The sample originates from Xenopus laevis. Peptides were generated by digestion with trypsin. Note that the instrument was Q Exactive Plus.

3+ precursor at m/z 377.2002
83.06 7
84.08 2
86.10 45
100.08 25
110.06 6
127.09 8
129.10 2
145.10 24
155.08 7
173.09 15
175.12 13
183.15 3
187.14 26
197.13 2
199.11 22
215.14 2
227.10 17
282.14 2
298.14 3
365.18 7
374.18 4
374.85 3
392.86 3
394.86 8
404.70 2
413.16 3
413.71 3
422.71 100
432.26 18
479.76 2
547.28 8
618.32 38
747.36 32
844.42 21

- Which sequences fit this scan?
  ATLPEADKER
P(correct): 99%

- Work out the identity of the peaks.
  - 422.71: y7²⁺
- 86.10: L/I immonium
- 618.32: y5
- 747.36: y6
- 187.14: int(TL-CO)
- 145.10: a2
- 199.11: int(PE-CO)
- 844.42: y7
- 432.26: y3
- 227.10: int(PE)
- 173.09: b2
- 175.12: y1
- 547.28: y4
- 155.08: b2-H2O
- 365.18: y6-H2O²⁺
- 374.18: y6²⁺
- 298.14: int(PEA)
- 413.71: y7-H2O²⁺
- 413.16: int(PEAD)
- 197.13: int(TL-H2O)
- 282.14: y7³⁺
- 215.14: int(TL)
- 84.08: K-NH3 immonium